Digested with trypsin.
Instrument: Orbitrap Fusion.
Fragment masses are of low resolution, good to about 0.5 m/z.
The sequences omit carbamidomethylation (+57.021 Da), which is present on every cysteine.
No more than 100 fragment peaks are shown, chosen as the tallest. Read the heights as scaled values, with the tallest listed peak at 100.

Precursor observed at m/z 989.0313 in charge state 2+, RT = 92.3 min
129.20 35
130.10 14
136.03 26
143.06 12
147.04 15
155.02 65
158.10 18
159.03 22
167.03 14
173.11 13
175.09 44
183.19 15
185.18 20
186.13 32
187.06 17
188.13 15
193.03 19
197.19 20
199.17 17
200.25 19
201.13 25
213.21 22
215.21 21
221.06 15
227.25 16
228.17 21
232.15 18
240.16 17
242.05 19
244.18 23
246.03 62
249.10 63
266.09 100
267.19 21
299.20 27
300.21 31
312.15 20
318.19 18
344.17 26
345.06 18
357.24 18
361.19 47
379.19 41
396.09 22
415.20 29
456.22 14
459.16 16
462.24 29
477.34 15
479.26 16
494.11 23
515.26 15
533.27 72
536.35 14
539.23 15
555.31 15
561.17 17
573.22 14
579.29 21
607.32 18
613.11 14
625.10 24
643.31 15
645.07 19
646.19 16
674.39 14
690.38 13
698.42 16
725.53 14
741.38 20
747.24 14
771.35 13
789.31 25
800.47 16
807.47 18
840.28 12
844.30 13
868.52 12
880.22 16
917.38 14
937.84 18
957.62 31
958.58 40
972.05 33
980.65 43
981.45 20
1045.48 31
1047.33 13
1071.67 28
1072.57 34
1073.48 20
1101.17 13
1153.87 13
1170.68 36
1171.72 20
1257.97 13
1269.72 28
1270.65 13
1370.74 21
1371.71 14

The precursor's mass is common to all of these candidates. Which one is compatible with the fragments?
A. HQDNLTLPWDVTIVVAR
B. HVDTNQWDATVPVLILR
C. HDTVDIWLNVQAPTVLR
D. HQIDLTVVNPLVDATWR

Best fit: D
Count of matched b and y ions: 4 for A, 5 for B, 2 for C and 17 for D.

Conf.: secure, 99%
Annotated peaks: y1 (175.09), y2 (361.19), y3 (462.24), y4 (533.27), y6 (747.24), y8 (957.62), y8^2 (479.26), y9 (1071.67), y9^2 (536.35), y10 (1170.68), y11 (1269.72), y12 (1370.74), b2 (266.09), b3 (379.19), b4 (494.11), b5 (607.32), b7 (807.47), y1-17 (158.10), y2-17 (344.17), y4-18 (515.26), b2-17 (249.10), b6-18 (690.38), a5 (579.29), W immonium (159.03), y10 M+1 (1171.72), y11 M+1 (1270.65), y12 M+1 (1371.71)